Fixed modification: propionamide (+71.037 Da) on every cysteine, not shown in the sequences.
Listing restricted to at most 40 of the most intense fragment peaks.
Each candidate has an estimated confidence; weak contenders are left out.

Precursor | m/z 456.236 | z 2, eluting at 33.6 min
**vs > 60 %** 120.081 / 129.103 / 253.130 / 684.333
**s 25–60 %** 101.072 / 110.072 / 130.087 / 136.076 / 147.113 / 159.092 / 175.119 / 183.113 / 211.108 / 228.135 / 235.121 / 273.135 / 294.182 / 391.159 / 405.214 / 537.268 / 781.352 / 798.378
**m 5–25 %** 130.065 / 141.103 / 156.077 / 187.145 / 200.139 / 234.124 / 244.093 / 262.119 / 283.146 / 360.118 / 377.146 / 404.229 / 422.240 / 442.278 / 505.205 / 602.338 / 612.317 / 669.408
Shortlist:
#1 LNFDQFK	99%
Mods: none; Chemical formula: C43H62N10O12; Calculated mass: 910.4549 Da; Intensity explained: 63%; Backbone bonds with an ion: 6 of 6; Precursor neutral mass: 910.457 Da
What each peak is:
mz,ion
101.072,immonium Q
120.081,immonium F
129.103,y1-H2O
130.087,y1-NH3
147.113,y1
200.139,a2
211.108,b2-NH3
228.135,b2
234.124,internal NF-CO
244.093,internal DQ
262.119,internal NF
294.182,y2
377.146,internal NFD
391.159,internal FDQ
404.229,y3-H2O
405.214,y3-NH3
422.240,y3
505.205,internal NFDQ
537.268,y4
684.333,y5
781.352,y6-NH3
798.378,y6

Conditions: Proteolysis was carried out with trypsin. The mass spectrometer was Q Exactive.